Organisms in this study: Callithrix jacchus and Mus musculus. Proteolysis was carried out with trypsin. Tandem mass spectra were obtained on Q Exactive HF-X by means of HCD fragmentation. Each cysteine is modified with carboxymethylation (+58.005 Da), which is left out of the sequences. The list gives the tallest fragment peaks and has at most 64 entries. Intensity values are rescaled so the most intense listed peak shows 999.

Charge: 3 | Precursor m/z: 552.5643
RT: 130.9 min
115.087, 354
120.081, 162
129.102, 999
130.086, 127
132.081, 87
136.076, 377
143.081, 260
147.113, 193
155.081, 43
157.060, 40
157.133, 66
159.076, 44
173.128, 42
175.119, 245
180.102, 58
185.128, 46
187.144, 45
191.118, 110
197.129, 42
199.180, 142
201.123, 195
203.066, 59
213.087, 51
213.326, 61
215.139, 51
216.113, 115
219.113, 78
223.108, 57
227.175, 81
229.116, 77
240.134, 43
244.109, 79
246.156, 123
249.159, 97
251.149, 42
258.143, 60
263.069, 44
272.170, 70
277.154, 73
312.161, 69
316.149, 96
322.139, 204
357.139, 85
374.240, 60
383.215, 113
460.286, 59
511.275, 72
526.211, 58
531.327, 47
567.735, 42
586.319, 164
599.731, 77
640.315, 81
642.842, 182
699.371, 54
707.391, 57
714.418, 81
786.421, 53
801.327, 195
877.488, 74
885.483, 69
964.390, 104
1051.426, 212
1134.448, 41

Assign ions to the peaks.
175.119 is y1, 246.156 is y2, 383.215 is y3, 511.275 is y4, 640.315 is y5, 801.327 is y6, 964.390 is y7, 1051.426 is y8, 526.211 is y8^2, 599.731 is y9^2, 143.081 is b2, 567.735 is y9-CH4SO^2, 115.087 is a2, 316.149 is int SDL, 136.076 is imm. Y

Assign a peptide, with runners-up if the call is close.
AASDLM[Oxidation]SYCEQHAR
How sure: near certain